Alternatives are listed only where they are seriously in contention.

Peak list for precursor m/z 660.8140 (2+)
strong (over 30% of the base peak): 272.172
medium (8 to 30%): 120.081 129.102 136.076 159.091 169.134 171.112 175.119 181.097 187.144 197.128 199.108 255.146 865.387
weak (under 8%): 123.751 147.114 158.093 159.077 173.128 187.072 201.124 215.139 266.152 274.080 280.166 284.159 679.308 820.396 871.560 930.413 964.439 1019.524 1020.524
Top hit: GTPTVWDYEPR
Confidence in the match: 99%
Calculated mass: 1319.6146 Da | Share of listed intensity explained: 58% | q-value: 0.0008 | Measured neutral mass: 1319.613 Da | Specificity: one end was not made by the enzyme
Explained peaks: 136.076: immonium Y | 158.093: y1-NH3 | 159.077: b2 | 159.091: immonium W | 171.112: internal-TP-CO | 173.128: internal-TV-CO | 175.119: y1 | 181.097: internal-TP-H2O | 199.108: internal-TP | 201.124: internal-TV | 255.146: y2-NH3 | 272.172: y2 | 679.308: y5 | 865.387: y6

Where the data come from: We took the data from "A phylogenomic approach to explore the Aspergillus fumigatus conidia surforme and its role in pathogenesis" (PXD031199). Conditions of this sample: material: conidial surface peptides (trypsin shaving); medium: potato dextrose agar. The proteins were cleaved with trypsin. Acquisition instrument: Q Exactive HF.